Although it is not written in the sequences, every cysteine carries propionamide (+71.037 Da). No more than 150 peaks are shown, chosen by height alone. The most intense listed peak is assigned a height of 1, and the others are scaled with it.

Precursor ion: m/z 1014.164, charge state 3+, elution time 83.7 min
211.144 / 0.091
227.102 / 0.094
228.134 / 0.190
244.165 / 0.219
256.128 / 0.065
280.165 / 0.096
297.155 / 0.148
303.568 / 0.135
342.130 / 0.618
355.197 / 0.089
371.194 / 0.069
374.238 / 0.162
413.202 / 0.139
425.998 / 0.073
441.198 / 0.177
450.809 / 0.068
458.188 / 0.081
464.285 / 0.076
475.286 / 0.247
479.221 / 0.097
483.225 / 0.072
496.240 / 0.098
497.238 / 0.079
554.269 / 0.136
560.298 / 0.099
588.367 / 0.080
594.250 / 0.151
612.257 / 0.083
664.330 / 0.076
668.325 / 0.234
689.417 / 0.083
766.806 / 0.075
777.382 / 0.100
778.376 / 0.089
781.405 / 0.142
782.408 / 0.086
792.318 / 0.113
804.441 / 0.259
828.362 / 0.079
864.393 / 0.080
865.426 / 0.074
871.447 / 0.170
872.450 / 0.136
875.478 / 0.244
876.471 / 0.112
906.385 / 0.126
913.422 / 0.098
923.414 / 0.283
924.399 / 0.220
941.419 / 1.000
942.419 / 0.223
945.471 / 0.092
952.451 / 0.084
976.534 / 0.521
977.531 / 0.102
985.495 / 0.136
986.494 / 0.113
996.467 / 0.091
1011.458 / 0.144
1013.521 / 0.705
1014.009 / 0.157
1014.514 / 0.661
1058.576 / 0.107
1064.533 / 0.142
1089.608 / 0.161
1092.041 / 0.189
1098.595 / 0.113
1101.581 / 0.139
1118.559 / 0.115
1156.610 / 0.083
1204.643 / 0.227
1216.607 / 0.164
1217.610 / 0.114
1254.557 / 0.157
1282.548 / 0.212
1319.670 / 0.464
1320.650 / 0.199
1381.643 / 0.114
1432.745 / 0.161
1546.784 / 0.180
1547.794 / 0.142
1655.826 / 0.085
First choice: EPVGNDESIPEDVLNLDDLTADTLTNLK [near certain]
Formula: C129H210N32O52; Monoisotopic mass: 3039.4772 Da; Explained intensity: 52%; Bond coverage: 16 of 27; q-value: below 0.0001; Protein match: Serine--tRNA ligase, cytoplasmic (SARS1, Q9GMB8); Protein positions: 72-99; Measured neutral mass: 3039.470 Da; Stretches of unproven order: E1-P2, V3-D6, E7-I9, P10-D12, V13-L14, N26-K28
Fragment annotation:
374.238	y3
475.286	y4
588.367	y5
689.417	y6
804.441	y7
875.478	y8
976.534	y9
1089.608	y10
1204.643	y11
1319.670	y12
1432.745	y13
1546.784	y14
227.102	b2
612.257	b6
941.419	b9
1282.548	b12
871.447	y16-NH3^2+
1320.650	y24-H2O^2+
479.221	b5-H2O
594.250	b6-H2O
923.414	b9-H2O
924.399	b9-NH3
913.422	a9
211.144	int. IP
228.134	int. LN
342.130	int. PED
441.198	int. PEDV
458.188	int. NLDD
668.325	int. PEDVLN
942.419	b9 isotope
977.531	y9 isotope
1547.794	y14 isotope

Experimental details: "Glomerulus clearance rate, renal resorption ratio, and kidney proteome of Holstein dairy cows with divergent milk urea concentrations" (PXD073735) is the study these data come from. The material is from Bos taurus. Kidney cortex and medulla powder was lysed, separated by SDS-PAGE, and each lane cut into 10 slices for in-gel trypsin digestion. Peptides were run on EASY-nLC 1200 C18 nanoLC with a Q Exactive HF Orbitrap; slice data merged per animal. Conditions of this sample: strain: German Holstein; material: kidney cortex and medulla; medium: total mixed ration, 15% crude protein. The peptides come from proteins digested with trypsin. The mass spectrometer used for acquisition was Q Exactive HF.